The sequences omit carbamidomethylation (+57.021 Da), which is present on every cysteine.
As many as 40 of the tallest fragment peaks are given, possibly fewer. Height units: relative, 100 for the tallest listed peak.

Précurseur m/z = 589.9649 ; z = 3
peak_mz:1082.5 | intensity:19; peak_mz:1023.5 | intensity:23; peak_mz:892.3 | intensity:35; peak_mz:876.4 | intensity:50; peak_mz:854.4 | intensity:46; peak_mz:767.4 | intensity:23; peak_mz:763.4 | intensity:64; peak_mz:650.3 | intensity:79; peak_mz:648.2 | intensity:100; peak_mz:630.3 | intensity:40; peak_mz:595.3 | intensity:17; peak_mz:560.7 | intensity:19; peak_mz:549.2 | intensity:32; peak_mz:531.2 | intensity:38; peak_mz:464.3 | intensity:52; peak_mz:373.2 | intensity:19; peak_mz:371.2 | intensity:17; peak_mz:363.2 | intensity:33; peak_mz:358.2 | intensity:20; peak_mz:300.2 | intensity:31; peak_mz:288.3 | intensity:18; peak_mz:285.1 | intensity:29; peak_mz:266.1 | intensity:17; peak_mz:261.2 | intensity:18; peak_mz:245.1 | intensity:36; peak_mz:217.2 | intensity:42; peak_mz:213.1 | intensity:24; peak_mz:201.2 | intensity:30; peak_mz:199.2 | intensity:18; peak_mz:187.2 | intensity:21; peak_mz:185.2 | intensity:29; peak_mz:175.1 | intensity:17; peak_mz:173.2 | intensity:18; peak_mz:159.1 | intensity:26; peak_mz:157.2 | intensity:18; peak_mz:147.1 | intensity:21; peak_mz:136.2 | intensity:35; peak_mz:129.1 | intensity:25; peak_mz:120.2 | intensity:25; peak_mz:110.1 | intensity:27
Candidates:
#1 HM[Oxidation]YTVPFLLWTSEK [99%]
Mods: oxidation on M2; Chemical formula: C84H122N18O22S; Bond coverage: 10 of 13; Measured neutral mass: 1766.873 Da; Order not fixed by the main ion series: H1-M2, Y3-T4, S12-E13
Labelled peaks: 147.1 (y1) | 363.2 (y3) | 464.3 (y4) | 650.3 (y5) | 763.4 (y6) | 876.4 (y7) | 1023.5 (y8) | 560.7 (y9^2+) | 285.1 (b2) | 549.2 (b4) | 648.2 (b5) | 373.2 (b6^2+) | 892.3 (b7) | 129.1 (y1-H2O) | 531.2 (b4-H2O) | 630.3 (b5-H2O) | 110.1 (Imm-H) | 120.2 (Imm-F) | 136.2 (Imm-Y) | 159.1 (Imm-W)

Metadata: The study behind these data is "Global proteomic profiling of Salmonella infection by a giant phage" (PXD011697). Sample organism: Salmonella phage SPN3US. The protein sample was treated with trypsin for digestion. MS/MS acquired on Orbitrap Fusion Lumos. Fragments were measured at unit resolution, so match them within 0.5 m/z.